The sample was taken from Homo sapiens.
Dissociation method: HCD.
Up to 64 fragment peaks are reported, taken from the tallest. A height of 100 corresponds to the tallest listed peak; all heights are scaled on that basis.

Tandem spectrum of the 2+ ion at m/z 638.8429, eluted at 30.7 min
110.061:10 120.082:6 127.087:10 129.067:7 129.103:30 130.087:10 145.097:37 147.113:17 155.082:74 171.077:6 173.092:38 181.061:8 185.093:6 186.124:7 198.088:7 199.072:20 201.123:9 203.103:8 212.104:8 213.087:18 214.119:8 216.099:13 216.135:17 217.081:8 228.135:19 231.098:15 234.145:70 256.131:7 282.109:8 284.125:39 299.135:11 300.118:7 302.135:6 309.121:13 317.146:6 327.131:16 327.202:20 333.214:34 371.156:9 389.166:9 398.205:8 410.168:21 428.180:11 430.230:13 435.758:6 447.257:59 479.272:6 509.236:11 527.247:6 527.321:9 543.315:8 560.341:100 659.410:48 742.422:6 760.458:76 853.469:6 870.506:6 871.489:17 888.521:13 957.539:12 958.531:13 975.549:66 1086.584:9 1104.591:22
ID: ATESQTVLNVSK (99%)
Modified residues: none | Molecular formula: C53H93N15O21 | Monoisotopic mass: 1275.6670 Da | Precursor mass error: +3.3 ppm | Measured neutral mass: 1275.671 Da | Stretches of unproven order: A1-T2
Marked peaks:
129.103	y1-H2O
130.087	y1-NH3
145.097	a2
147.113	y1
155.082	b2-H2O
173.092	b2
186.124	internal-NV-CO
198.088	internal-SQ-H2O
199.072	internal-ES-H2O
201.123	internal-TV
203.103	internal-TE-CO
213.087	internal-TE-H2O
214.119	internal-NV
216.099	internal-SQ
216.135	y2-H2O
217.081	internal-ES
228.135	internal-LN
231.098	internal-TE
234.145	y2
284.125	b3-H2O
299.135	internal-SQT-H2O
302.135	b3
317.146	internal-SQT
327.202	internal-VLN
333.214	y3
371.156	b4-H2O
389.166	b4
430.230	y4-NH3
435.758	y8-H2O 2+
447.257	y4
479.272	y9-H2O 2+
543.315	y5-NH3
560.341	y5
659.410	y6
760.458	y7
870.506	y8-H2O
871.489	y8-NH3
888.521	y8
957.539	y9-H2O
958.531	y9-NH3
975.549	y9
1086.584	y10-H2O
1104.591	y10